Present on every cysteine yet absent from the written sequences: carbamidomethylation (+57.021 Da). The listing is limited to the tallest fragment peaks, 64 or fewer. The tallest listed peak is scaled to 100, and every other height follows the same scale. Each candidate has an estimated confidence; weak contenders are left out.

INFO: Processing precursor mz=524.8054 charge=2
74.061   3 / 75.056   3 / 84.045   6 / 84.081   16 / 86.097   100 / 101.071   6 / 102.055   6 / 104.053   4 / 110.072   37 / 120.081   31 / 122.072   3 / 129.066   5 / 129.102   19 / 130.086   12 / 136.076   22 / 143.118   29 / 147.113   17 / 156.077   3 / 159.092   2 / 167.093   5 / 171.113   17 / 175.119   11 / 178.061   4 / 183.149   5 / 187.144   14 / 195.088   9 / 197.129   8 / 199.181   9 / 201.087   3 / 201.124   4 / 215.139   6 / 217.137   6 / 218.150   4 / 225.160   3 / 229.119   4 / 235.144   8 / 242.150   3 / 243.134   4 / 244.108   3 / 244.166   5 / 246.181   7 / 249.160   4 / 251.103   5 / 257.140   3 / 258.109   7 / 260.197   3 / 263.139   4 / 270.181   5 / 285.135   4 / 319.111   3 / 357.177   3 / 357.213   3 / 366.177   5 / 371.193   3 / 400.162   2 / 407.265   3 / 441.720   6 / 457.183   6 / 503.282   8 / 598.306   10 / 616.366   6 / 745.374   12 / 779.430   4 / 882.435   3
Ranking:
1) GIVYIGAEVK (0.99)
Modifications: none | Precursor mass error: -0.2 ppm | Matched intensity: 51% | Backbone bonds with an ion: 6 of 9 | Organism: Staphylococcus aureus | Neutral mass: 1047.596 Da | Order not shown by the fragments: G1-I2, G6-E8
Peak annotations:
84.045  imm(E-18)
84.081  imm(K-17)
86.097  imm(L/I)
102.055  imm(E)
129.102  y1-18
130.086  y1-17
136.076  imm(Y)
143.118  a2
147.113  y1
171.113  b2
242.150  int(IGA)
246.181  y2
258.109  int(GAE)
270.181  b3
357.177  int(GAEV)
357.213  y3-18
371.193  int(IGAE)
503.282  y5
616.366  y6
779.430  y7

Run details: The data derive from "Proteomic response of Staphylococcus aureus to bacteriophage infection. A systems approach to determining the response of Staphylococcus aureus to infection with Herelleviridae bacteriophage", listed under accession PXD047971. The material is from Staphylococcus aureus. Experimental condition: strain: SA191REV (sequence type 239); material: cells; medium: LB. Proteolysis was carried out with trypsin. Acquisition was done on Q Exactive HF.